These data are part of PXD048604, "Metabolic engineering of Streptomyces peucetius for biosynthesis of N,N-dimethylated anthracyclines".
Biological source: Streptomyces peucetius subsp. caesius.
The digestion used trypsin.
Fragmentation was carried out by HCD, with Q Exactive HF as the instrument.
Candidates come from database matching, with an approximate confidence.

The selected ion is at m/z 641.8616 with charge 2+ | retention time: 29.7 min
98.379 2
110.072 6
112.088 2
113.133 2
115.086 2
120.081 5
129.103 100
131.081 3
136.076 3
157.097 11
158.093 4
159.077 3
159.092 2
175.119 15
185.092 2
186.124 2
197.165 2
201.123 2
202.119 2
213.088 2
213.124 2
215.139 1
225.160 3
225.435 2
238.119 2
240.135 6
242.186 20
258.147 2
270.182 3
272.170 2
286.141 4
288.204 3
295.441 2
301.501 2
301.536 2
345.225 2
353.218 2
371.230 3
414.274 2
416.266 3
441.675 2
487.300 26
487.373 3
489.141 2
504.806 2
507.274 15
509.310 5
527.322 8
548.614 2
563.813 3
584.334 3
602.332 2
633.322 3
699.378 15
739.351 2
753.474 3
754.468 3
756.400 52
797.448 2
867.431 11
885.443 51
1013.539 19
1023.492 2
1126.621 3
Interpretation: GVLKEGPDAAGLR, high, 99%
Elemental formula: C55H95N17O18
Calculated monoisotopic mass: 1281.7041 Da
Precursor mass error: +3.5 ppm
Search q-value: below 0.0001
Observed mass: 1281.709 Da
Ions assigned:
98.379 2 unknown
110.072 6 unknown
112.088 2 R-NH3 immonium
113.133 2 unknown
115.086 2 unknown
120.081 5 unknown
129.103 100 a2
131.081 3 unknown
136.076 3 unknown
157.097 11 b2
158.093 4 y1-NH3
159.077 3 unknown
159.092 2 unknown
175.119 15 y1
185.092 2 internal PD-CO
186.124 2 unknown
197.165 2 unknown
201.123 2 unknown
202.119 2 unknown
213.088 2 internal PD
213.124 2 unknown
215.139 1 unknown
225.160 3 unknown
225.435 2 unknown
238.119 2 unknown
240.135 6 internal KE-H2O
242.186 20 a3
258.147 2 internal KE
270.182 3 b3
272.170 2 unknown
286.141 4 unknown
288.204 3 y2
295.441 2 unknown
301.501 2 unknown
301.536 2 unknown
345.225 2 y3
353.218 2 internal LKE-H2O
371.230 3 internal LKE
414.274 2 unknown
416.266 3 y4
441.675 2 unknown
487.300 26 y5
487.373 3 unknown
489.141 2 unknown
504.806 2 unknown
507.274 15 y10^2
509.310 5 b5-H2O
527.322 8 b5
548.614 2 unknown
563.813 3 y11^2
584.334 3 b6
602.332 2 y6
633.322 3 unknown
699.378 15 y7
739.351 2 unknown
753.474 3 unknown
754.468 3 unknown
756.400 52 y8
797.448 2 unknown
867.431 11 y9-H2O
885.443 51 y9
1013.539 19 y10
1023.492 2 unknown
1126.621 3 y11